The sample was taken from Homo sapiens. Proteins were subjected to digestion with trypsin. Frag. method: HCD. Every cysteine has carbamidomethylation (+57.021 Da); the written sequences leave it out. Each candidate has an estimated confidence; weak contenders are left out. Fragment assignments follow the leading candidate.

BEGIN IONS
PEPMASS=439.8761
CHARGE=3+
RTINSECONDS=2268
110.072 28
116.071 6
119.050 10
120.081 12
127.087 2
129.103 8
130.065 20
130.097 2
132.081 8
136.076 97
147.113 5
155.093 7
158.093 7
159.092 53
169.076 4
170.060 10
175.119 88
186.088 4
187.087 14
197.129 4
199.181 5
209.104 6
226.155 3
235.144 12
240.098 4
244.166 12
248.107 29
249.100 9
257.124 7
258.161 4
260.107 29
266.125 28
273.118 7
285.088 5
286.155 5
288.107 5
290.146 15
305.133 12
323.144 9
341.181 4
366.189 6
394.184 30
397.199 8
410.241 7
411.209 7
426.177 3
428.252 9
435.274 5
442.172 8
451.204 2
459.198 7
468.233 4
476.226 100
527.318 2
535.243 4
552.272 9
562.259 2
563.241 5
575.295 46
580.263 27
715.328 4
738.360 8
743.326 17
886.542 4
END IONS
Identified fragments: 175.12 -> y1 | 290.15 -> y2 | 476.23 -> y3 | 575.30 -> y4 | 738.36 -> y5 | 266.13 -> b2 | 323.14 -> b3 | 394.18 -> b4 | 580.26 -> b5 | 743.33 -> b6 | 158.09 -> y1-NH3 | 273.12 -> y2-NH3 | 459.20 -> y3-NH3 | 249.10 -> b2-NH3 | 305.13 -> b3-H2O | 563.24 -> b5-NH3 | 366.19 -> a4 | 552.27 -> a5 | 715.33 -> a6 | 186.09 -> int QG | 257.12 -> int QGA | 258.16 -> int VW-CO | 286.16 -> int VW | 110.07 -> immonium H | 136.08 -> immonium Y | 159.09 -> immonium W
Suggested sequence: HQGAWYVWN[Deamidated]R (confidence 0.99)
Mods: deamidation on N9; Chemical formula: C62H80N18O15; Explained intensity: 68%; Backbone bonds with an ion: 8 of 9; Species: Homo sapiens; Precursor neutral mass: 1316.606 Da; Order not fixed by the main ion series: H1-Q2